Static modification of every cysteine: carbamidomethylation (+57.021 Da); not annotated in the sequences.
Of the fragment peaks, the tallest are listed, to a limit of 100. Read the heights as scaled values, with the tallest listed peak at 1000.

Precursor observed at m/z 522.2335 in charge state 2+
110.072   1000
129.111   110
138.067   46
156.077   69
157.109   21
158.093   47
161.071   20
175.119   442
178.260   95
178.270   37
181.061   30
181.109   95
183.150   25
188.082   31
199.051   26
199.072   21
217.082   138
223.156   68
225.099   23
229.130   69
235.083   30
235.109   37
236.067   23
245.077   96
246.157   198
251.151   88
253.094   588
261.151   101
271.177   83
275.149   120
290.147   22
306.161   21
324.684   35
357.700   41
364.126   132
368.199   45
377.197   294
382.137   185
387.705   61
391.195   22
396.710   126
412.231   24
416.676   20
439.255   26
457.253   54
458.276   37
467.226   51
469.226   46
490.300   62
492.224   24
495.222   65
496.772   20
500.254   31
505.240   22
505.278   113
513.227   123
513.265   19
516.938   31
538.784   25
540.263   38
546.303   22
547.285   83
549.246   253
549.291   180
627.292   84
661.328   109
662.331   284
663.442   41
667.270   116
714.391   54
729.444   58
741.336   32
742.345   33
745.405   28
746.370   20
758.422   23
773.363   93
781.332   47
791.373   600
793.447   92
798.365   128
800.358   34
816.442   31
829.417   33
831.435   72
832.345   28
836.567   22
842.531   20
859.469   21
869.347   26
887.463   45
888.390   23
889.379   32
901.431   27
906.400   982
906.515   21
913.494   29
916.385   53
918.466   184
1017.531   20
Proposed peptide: HDEIGDMAR
Estimated probability: 0.99
Modifications: none
Elemental formula: C41H66N14O16S
Precursor mass error: +2.2 ppm
Explained intensity: 61%
Bonds covered: 8 of 8
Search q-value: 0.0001
Species: Rhizobium etli
Order not fixed by the main ion series: none
Interpreted peaks: 175.119 -> y1, 246.157 -> y2, 377.197 -> y3, 492.224 -> y4, 549.246 -> y5, 662.331 -> y6, 791.373 -> y7, 906.400 -> y8, 253.094 -> b2, 382.137 -> b3, 495.222 -> b4, 667.270 -> b6, 869.347 -> b8, 157.109 -> y1-H2O, 158.093 -> y1-NH3, 229.130 -> y2-NH3, 773.363 -> y7-H2O, 888.390 -> y8-H2O, 889.379 -> y8-NH3, 235.083 -> b2-H2O, 364.126 -> b3-H2O, 225.099 -> a2, 467.226 -> a4, 513.227 -> parent-H2O²⁺, 217.082 -> int. DE-CO, 245.077 -> int. DE, 110.072 -> imm. H

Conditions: The sample is from Rhizobium etli CFN 42. Sample details: strain: CFN42; material: free-living cells; setting: free-living culture; time: 6 h growth; medium: minimal medium with ammonium chloride and succinate. Digestion protease: trypsin. Instrument: LTQ (fragmentation by HCD).